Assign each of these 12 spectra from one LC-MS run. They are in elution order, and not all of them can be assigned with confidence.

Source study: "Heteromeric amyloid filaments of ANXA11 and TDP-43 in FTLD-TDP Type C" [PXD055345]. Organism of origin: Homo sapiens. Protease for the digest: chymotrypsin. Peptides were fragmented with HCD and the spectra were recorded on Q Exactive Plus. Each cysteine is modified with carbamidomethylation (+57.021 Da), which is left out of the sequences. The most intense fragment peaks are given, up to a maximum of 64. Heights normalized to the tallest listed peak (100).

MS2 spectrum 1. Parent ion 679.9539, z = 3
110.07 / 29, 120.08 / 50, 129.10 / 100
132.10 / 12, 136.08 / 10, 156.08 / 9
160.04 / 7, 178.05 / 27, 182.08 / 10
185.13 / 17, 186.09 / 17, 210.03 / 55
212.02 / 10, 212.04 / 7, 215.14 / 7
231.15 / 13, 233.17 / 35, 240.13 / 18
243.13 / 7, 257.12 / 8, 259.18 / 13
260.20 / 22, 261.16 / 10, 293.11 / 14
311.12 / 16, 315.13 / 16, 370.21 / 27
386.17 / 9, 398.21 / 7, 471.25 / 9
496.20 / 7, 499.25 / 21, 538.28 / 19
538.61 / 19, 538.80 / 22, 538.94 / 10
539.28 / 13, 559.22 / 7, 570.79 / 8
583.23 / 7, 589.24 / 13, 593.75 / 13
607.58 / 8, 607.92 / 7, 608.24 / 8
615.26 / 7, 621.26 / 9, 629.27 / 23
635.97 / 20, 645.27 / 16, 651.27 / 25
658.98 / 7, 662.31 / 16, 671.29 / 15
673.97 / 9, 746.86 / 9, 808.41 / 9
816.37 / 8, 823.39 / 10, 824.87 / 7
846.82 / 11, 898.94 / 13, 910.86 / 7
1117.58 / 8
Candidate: no reliable match

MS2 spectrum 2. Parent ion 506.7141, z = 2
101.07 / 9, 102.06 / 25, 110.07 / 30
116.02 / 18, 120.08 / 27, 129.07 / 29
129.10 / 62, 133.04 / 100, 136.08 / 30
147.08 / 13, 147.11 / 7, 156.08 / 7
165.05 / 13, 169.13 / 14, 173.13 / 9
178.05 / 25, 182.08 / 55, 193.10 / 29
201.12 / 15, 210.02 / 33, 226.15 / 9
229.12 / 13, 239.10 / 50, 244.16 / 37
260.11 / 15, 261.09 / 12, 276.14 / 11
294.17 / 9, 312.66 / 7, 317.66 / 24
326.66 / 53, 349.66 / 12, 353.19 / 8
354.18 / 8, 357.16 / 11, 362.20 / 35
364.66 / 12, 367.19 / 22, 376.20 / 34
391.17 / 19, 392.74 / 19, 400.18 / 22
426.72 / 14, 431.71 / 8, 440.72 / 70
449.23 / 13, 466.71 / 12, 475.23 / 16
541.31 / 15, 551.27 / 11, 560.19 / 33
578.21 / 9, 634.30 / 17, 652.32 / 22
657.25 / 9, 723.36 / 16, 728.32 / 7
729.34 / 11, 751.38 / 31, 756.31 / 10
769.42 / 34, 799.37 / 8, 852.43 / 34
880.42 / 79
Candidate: ECKCPVGY
Probability: 90%
Close rivals: none found
Peak labels: 102.06 -> a1 | 133.04 -> C(cam) immonium | 136.08 -> Y immonium | 182.08 -> y1 | 239.10 -> y2 | 560.19 -> b4-H2O | 578.21 -> b4 | 657.25 -> b5-H2O | 723.36 -> y6 | 756.31 -> b6-H2O

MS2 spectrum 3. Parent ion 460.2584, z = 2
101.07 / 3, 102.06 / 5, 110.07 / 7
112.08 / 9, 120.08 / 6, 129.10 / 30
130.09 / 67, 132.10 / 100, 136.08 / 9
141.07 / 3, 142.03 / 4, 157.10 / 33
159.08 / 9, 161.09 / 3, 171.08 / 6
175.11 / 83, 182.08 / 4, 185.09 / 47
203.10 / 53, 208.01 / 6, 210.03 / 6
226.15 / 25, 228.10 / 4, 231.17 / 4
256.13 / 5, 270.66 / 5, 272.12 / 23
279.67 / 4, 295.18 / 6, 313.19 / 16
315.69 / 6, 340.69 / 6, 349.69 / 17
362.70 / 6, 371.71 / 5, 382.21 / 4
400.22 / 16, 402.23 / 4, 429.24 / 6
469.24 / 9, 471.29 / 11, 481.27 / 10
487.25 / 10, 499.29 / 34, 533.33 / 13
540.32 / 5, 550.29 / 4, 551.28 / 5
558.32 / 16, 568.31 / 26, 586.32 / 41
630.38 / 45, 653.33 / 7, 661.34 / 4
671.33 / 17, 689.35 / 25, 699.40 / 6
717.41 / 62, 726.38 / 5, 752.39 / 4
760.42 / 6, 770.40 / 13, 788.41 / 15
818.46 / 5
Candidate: TTSPKSSVL
Probability: 98%
Close rivals: none found
Peak labels: 132.10 -> y1 | 175.11 -> a2 | 185.09 -> b2-H2O | 203.10 -> b2 | 226.15 -> PK internal | 231.17 -> y2 | 272.12 -> b3-H2O | 295.18 -> SPK-H2O internal | 313.19 -> SPK internal | 315.69 -> y6++ | 400.22 -> SPKS internal | 402.23 -> KSSV internal | 499.29 -> PKSSV internal | 533.33 -> y5 | 630.38 -> y6 | 671.33 -> b7-H2O | 689.35 -> b7 | 699.40 -> y7-H2O | 717.41 -> y7 | 760.42 -> a8 | 770.40 -> b8-H2O | 788.41 -> b8 | 818.46 -> y8

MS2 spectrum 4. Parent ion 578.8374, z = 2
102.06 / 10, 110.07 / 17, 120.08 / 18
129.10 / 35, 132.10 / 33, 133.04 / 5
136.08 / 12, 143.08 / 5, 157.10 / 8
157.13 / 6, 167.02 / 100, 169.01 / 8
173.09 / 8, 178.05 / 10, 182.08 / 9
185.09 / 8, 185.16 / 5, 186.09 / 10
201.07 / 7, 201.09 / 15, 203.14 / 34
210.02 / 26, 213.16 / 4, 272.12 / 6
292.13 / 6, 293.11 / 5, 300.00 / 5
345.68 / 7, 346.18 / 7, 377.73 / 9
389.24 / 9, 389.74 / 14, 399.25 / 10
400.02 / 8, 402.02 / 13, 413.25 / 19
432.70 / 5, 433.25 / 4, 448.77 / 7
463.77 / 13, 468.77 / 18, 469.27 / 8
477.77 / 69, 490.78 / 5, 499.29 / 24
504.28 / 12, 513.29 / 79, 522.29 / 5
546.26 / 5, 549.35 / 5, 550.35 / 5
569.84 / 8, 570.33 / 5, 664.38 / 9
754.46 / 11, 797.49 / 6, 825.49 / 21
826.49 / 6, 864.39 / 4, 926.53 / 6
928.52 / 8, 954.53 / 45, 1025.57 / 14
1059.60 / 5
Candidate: PSKRITAAEAL
Probability: 90%
Close rivals: none found
Peak labels: 102.06 -> E immonium | 132.10 -> y1 | 143.08 -> AA internal | 157.10 -> a2 | 173.09 -> TA internal | 185.09 -> b2 | 201.09 -> AE internal | 203.14 -> y2 | 272.12 -> AAE internal | 377.73 -> b7++ | 413.25 -> b8++ | 468.77 -> b9-H2O++ | 477.77 -> b9++ | 504.28 -> b10-H2O++ | 513.29 -> b10++ | 570.33 -> prec-NH3++ | 754.46 -> b7 | 825.49 -> b8 | 954.53 -> b9 | 1025.57 -> b10

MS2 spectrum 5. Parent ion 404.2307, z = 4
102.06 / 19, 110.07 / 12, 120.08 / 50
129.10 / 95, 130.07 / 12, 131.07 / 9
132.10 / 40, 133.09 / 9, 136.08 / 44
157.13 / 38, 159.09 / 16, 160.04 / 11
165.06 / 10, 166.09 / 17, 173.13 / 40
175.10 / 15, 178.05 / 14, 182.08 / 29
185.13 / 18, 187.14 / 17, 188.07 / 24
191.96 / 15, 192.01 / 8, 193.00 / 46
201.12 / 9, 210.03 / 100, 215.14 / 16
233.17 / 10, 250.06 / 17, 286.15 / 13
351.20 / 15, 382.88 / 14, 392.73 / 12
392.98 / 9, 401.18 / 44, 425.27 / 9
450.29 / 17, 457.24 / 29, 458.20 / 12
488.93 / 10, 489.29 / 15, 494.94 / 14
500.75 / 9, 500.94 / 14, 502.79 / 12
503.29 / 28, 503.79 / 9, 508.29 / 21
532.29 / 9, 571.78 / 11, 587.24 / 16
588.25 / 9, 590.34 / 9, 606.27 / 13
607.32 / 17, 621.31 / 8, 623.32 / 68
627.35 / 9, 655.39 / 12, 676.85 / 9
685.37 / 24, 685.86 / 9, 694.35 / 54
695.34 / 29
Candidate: REDGEKAAREVKLL
Probability: 95%
Close rivals: none found
Peak labels: 102.06 -> E immonium | 132.10 -> y1 | 187.14 -> y3++ | 286.15 -> b2 | 401.18 -> b3 | 450.29 -> y8++ | 457.24 -> b12+++ | 458.20 -> b4 | 494.94 -> b13+++ | 571.78 -> b10++ | 587.24 -> b5 | 621.31 -> b11++ | 676.85 -> b12-NH3++ | 685.37 -> b12++

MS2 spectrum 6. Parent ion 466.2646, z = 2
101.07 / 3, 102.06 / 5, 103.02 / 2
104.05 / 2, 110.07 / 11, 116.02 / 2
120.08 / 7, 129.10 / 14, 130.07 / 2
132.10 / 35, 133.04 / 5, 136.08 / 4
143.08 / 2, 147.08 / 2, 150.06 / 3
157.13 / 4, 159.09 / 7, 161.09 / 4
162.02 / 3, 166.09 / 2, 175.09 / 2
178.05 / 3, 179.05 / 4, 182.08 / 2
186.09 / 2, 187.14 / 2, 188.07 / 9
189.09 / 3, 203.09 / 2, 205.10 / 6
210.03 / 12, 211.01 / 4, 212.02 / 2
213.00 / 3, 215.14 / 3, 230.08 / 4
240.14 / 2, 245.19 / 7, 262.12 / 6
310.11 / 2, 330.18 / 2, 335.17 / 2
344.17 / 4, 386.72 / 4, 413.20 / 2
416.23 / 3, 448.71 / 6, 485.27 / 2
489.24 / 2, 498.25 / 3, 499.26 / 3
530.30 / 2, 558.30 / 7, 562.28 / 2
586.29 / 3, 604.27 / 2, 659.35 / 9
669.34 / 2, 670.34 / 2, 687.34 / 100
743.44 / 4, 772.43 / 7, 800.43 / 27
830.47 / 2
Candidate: TSARAAEIL
Probability: 95%
Close rivals: none found
Peak labels: 102.06 -> E immonium | 132.10 -> y1 | 143.08 -> AA internal | 161.09 -> a2 | 189.09 -> b2 | 245.19 -> y2 | 335.17 -> b7-H2O++ | 344.17 -> b7++ | 416.23 -> b4 | 530.30 -> a6 | 558.30 -> b6 | 659.35 -> a7 | 669.34 -> b7-H2O | 687.34 -> b7 | 743.44 -> y7 | 772.43 -> a8 | 800.43 -> b8 | 830.47 -> y8

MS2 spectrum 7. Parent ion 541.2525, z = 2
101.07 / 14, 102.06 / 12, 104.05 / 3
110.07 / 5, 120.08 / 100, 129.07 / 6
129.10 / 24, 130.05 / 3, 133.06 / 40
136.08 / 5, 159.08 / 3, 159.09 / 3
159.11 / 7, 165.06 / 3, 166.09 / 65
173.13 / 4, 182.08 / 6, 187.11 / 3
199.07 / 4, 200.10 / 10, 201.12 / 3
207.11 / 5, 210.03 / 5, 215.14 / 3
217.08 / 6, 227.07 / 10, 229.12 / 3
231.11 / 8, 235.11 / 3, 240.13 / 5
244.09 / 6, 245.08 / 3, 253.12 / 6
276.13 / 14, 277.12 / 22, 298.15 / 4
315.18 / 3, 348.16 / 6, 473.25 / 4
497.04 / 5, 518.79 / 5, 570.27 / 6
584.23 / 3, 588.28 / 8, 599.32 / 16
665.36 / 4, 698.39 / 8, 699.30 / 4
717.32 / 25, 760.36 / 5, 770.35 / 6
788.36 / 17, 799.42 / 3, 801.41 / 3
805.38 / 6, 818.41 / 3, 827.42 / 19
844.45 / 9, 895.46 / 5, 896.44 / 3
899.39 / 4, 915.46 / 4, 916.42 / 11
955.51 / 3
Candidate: KWGTDEAQF
Probability: 99%
Close rivals: none found
Peak labels: 101.07 -> Q immonium | 102.06 -> E immonium | 120.08 -> F immonium | 159.08 -> GT internal | 159.09 -> W immonium | 166.09 -> y1 | 199.07 -> TD-H2O internal | 200.10 -> AQ internal | 217.08 -> TD internal | 227.07 -> DE-H2O internal | 245.08 -> DE internal | 276.13 -> y2-H2O | 277.12 -> y2-NH3 | 298.15 -> b2-NH3 | 315.18 -> b2 | 348.16 -> y3-NH3 | 473.25 -> b4 | 570.27 -> b5-H2O | 588.28 -> b5 | 717.32 -> b6 | 760.36 -> a7 | 770.35 -> b7-H2O | 788.36 -> b7 | 899.39 -> b8-NH3 | 916.42 -> b8

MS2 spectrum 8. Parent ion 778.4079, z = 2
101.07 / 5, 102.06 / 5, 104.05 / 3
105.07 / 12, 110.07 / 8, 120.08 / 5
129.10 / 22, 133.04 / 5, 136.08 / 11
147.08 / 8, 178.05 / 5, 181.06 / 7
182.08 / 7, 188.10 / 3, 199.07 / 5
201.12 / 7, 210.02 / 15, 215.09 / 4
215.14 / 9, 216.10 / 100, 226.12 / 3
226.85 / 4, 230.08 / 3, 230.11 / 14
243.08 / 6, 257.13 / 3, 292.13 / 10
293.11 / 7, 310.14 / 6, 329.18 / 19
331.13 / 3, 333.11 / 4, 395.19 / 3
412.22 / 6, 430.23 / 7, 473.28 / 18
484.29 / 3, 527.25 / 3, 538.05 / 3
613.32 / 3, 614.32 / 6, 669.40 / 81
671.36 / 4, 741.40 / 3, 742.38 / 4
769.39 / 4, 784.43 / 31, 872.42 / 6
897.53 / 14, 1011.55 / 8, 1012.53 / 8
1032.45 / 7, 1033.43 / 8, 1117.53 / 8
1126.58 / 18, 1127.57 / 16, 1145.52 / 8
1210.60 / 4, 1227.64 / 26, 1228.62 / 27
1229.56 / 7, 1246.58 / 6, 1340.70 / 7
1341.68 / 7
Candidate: no peptide assigned

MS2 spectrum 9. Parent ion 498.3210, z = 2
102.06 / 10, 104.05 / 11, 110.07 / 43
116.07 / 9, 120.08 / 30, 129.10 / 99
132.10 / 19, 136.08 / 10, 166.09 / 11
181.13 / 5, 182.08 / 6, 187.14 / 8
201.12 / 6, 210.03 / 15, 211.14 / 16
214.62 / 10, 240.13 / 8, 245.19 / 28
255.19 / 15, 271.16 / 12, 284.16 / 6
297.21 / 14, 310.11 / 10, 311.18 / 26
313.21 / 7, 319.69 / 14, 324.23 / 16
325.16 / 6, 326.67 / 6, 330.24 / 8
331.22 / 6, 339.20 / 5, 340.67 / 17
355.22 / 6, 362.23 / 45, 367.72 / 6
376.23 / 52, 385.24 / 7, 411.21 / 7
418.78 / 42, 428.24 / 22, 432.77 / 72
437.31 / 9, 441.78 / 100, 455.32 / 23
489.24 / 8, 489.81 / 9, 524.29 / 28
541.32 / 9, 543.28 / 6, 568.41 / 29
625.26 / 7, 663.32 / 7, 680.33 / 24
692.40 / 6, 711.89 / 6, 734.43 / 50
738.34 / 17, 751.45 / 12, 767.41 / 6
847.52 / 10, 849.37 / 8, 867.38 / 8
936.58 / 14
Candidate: RRDLPLLL
Probability: 90%
Close rivals: none found
Peak labels: 132.10 -> y1 | 245.19 -> y2 | 271.16 -> b4++ | 311.18 -> b5-NH3++ | 313.21 -> b2 | 319.69 -> b5++ | 324.23 -> LPL internal | 367.72 -> b6-NH3++ | 376.23 -> b6++ | 411.21 -> b3-NH3 | 428.24 -> b3 | 432.77 -> b7++ | 437.31 -> y4-H2O | 455.32 -> y4 | 489.81 -> prec-NH3++ | 524.29 -> b4-NH3 | 541.32 -> b4 | 568.41 -> y5 | 734.43 -> b6-NH3 | 751.45 -> b6 | 847.52 -> b7-NH3

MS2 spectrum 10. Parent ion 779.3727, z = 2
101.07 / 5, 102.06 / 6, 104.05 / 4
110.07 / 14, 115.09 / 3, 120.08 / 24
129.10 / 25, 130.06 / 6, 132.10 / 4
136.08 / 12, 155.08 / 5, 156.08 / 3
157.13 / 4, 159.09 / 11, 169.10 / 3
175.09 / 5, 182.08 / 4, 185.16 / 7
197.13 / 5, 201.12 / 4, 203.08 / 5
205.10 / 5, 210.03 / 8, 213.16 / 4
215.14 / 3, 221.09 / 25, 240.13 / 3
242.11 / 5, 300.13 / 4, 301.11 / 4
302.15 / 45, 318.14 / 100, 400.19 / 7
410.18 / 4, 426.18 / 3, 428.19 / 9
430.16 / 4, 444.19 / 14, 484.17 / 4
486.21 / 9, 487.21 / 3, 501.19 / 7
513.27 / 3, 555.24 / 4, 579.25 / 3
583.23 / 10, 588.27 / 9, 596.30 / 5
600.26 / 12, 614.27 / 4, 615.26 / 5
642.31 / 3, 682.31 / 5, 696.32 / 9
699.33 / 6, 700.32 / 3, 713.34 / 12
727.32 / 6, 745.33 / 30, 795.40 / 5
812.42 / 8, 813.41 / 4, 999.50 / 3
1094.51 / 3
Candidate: no peptide assigned

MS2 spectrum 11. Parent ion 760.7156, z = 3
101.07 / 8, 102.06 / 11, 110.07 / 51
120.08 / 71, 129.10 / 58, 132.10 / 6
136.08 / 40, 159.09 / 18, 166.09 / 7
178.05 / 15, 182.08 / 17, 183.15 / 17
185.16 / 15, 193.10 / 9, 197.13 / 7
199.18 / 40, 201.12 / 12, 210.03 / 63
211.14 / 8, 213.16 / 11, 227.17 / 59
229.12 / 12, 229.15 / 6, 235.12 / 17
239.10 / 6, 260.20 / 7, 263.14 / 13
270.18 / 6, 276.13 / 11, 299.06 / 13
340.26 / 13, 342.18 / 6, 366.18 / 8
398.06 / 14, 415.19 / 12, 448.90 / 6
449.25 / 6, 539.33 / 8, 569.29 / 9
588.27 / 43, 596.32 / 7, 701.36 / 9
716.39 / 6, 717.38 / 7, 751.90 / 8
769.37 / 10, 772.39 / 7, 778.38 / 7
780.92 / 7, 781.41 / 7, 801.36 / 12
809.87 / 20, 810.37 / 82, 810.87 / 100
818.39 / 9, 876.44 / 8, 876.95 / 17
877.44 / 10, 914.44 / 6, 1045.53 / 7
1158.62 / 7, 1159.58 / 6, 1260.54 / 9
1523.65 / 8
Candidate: not identified

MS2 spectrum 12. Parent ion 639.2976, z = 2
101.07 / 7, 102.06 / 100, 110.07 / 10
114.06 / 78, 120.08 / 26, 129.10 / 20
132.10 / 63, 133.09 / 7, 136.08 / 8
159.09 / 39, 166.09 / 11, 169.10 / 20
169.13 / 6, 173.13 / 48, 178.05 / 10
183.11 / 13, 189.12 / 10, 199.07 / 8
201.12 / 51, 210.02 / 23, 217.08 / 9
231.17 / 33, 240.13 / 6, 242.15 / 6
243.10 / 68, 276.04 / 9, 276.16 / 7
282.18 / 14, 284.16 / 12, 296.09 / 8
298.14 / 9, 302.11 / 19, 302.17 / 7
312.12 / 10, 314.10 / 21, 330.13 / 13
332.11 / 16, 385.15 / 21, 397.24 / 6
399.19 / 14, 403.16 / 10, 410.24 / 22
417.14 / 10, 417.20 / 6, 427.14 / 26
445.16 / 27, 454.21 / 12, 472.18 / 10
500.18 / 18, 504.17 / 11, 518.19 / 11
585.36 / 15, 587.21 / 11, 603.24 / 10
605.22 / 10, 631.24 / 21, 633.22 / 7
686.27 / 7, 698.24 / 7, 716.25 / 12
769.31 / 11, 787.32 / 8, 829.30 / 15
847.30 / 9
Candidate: [Acetyl]-AESDWDTVTVL
Probability: 99%
Close rivals: none found
Peak labels: 102.06 -> E immonium | 114.06 -> b1 | 132.10 -> y1 | 159.09 -> W immonium | 231.17 -> y2 | 243.10 -> b2 | 284.16 -> TVT-H2O internal | 302.17 -> TVT internal | 312.12 -> b3-H2O | 314.10 -> ESD-H2O internal | 330.13 -> b3 | 332.11 -> ESD internal | 385.15 -> WDT-H2O internal | 403.16 -> WDT internal | 417.14 -> DWD internal | 417.20 -> DTVT internal | 427.14 -> b4-H2O | 445.16 -> b4 | 504.17 -> SDWD internal | 518.19 -> ESDW internal | 603.24 -> a5 | 631.24 -> b5 | 829.30 -> b7-H2O | 847.30 -> b7